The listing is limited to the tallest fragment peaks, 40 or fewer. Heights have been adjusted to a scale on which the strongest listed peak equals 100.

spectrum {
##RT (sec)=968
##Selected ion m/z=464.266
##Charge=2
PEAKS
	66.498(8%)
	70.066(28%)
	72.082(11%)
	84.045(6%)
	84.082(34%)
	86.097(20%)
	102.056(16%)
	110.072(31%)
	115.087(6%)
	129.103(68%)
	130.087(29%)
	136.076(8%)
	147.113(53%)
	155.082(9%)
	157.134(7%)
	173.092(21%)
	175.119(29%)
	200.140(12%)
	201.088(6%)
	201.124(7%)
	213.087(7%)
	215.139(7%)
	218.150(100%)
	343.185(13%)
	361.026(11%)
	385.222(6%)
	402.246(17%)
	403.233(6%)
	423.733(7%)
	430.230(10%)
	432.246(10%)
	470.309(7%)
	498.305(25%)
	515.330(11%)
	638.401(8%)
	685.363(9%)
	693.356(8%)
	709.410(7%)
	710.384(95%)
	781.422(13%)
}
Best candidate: REVLPDAK
ID confidence: high
Elemental formula: C40H70N12O13
Explained intensity: 71%
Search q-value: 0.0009
Protein match: Small ribosomal subunit protein uS7 (rpsG, A1B022)
Protein positions: 10-17
Peaks accounted for: 218.150 (y(2)+); 710.384 (b(6)+); 129.103 (y(1)-H2O+); 147.113 (y(1)+); 84.082 (immonium K-NH3); 130.087 (y(1)-NH3+); 70.066 (immonium P); 498.305 (b(4)+); 86.097 (immonium L/I); 102.056 (immonium E); 781.422 (b(7)+); 200.140 (y(2)-H2O+); 72.082 (immonium V); 430.230 (y(4)+); 693.356 (b(6)-NH3+); 201.124 (y(2)-NH3+); 213.087 (int PD); 470.309 (a(4)+); 84.045 (immonium E-H2O); 385.222 (b(3)+)

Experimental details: Origin (species): Paracoccus denitrificans PD1222. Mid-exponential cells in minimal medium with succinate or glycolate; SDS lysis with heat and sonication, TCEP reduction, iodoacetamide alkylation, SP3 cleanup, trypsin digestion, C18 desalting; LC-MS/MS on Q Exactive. Conditions of this sample: strain: PD1222; material: cells; time: mid-exponential phase; extract: SDS lysate, tryptic peptides (SP3). The enzyme used for digestion was trypsin. The peptides were measured on Q Exactive.